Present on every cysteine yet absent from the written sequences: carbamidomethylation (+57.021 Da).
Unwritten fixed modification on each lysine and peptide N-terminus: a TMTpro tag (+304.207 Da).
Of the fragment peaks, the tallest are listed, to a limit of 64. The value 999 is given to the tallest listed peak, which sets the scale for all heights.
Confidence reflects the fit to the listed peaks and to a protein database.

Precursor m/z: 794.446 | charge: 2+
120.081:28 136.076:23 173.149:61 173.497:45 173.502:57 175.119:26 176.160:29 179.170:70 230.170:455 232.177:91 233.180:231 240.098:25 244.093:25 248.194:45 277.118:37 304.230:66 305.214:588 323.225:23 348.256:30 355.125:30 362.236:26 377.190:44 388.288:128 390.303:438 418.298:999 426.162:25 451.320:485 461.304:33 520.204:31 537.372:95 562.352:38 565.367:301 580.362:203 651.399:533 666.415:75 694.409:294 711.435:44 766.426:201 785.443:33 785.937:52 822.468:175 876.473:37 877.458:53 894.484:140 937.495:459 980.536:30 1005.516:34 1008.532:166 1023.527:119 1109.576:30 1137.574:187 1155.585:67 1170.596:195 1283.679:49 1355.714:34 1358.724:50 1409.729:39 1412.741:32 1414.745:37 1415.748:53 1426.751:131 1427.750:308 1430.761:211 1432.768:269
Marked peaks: 418.298 is b1; 305.214 is cleaved tag; 651.399 is y3; 451.320 is y1; 937.495 is b5; 390.303 is a1; 565.367 is b2; 694.409 is b3; 580.362 is y2; 766.426 is y4; 1170.596 is y7; 1137.574 is b7; 822.468 is b4; 1008.532 is b6; 894.484 is y5; 1023.527 is y6; 537.372 is a2; 666.415 is a3; 877.458 is y5-17; 785.937 is prec-17^2+; 562.352 is y2-18; 876.473 is y5-18; 277.118 is internal FE; 1005.516 is y6-18; 785.443 is prec-18^2+; 520.204 is internal FEQD; 1109.576 is a7; 980.536 is a6; 120.081 is imm. F; 244.093 is internal QD
Likeliest peptide: LFEQDAEK
Est. probability: 99%
Could also be: none
Molecular formula: C59[13C]14H116N12[15N]4O22; Intensity explained: 68%; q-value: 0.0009; Observed mass: 1586.877 Da

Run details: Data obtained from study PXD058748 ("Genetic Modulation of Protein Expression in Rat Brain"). Species sampled: Rattus norvegicus. Experimental condition: material: whole brain. The digestion used trypsin. Tandem mass spectra were obtained on Orbitrap Fusion by means of HCD fragmentation.